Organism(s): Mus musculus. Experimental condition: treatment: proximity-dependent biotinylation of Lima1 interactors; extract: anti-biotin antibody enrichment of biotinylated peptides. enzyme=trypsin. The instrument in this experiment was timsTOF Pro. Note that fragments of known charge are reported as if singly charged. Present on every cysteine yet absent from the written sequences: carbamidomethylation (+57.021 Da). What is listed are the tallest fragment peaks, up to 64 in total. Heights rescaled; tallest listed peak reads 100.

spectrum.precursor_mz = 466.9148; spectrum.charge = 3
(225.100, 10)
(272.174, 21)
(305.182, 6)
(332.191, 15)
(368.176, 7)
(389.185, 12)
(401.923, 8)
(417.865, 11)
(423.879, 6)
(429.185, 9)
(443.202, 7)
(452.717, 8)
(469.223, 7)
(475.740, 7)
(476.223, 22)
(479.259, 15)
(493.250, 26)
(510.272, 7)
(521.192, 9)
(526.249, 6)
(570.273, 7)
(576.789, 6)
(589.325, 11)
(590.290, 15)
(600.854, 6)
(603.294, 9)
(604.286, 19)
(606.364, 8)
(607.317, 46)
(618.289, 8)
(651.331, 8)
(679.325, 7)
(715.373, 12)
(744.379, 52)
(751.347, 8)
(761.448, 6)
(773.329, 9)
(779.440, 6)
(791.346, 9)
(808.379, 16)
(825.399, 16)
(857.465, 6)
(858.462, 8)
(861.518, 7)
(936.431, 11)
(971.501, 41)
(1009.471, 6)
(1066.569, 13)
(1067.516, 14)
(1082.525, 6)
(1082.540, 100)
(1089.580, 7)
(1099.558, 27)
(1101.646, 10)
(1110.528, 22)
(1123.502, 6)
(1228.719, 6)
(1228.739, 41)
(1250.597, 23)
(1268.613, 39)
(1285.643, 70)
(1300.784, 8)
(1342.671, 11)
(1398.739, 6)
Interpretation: LWQNLHQFGQK
Match probability: 0.99
Modifications: none
Elemental formula: C65H95N19O16
Monoisotopic mass: 1397.7204 Da
Precursor error: +1.5 ppm
Backbone bonds with an ion: 8 of 10
From protein: Expressed sequence AU018091 (AU018091, E9PWS4)
Location: 51-61
Species: Mus musculus
Order not fixed by the main ion series: G9-K11
Assigned peaks: {"332.191": "y3", "479.259": "y4", "607.317": "y5", "744.379": "y6", "857.465": "y7", "971.501": "y8", "1099.558": "y9", "1285.643": "y10", "590.290": "y5-NH3", "1082.540": "y9-NH3", "1268.613": "y10-NH3", "272.174": "a2", "429.185": "internal WQN", "493.250": "internal QNLH"}